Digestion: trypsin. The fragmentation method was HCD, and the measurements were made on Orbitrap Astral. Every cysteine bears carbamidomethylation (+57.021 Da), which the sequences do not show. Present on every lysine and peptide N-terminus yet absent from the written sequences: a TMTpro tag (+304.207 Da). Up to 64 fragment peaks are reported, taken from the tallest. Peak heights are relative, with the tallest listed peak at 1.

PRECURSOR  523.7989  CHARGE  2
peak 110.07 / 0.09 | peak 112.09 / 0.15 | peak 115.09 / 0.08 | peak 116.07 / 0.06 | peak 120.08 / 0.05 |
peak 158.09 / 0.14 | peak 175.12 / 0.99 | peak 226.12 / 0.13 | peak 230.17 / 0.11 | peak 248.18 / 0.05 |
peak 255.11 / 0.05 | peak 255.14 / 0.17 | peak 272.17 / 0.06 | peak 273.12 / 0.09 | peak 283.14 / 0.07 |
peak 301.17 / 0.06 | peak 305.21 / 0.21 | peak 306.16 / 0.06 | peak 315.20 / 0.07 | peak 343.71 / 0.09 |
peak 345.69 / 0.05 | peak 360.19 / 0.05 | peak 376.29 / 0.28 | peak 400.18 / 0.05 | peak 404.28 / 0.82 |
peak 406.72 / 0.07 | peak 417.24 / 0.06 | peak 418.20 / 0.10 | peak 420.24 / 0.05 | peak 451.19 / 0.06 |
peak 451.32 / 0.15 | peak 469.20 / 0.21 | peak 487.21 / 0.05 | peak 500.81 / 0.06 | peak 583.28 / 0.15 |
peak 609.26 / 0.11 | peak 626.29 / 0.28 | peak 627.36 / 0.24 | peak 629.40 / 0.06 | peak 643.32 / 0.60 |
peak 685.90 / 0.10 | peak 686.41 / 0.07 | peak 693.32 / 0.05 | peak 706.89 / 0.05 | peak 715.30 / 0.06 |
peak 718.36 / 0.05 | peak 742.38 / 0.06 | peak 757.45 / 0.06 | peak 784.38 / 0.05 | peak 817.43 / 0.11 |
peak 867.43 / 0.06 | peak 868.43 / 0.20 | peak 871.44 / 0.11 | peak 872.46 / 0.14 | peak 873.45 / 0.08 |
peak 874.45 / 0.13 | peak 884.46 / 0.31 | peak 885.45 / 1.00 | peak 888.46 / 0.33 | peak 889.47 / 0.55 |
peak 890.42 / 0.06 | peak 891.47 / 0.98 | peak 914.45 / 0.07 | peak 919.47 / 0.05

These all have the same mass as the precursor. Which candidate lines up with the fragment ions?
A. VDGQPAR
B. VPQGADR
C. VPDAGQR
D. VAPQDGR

B, i.e. VPQGADR.

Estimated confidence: 95%
Ion assignments: 175.12 is y1, 404.28 is b1, 643.32 is y6, 376.29 is a1, 626.29 is y6-NH3, 305.21 is intact tag, 469.20 is int. PQGAD, 112.09 is Imm-R-NH3, 158.09 is y1-NH3, 418.20 is y4, 273.12 is y2-NH3, 283.14 is int. PQG, 686.41 is b4, 629.40 is b3, 757.45 is b5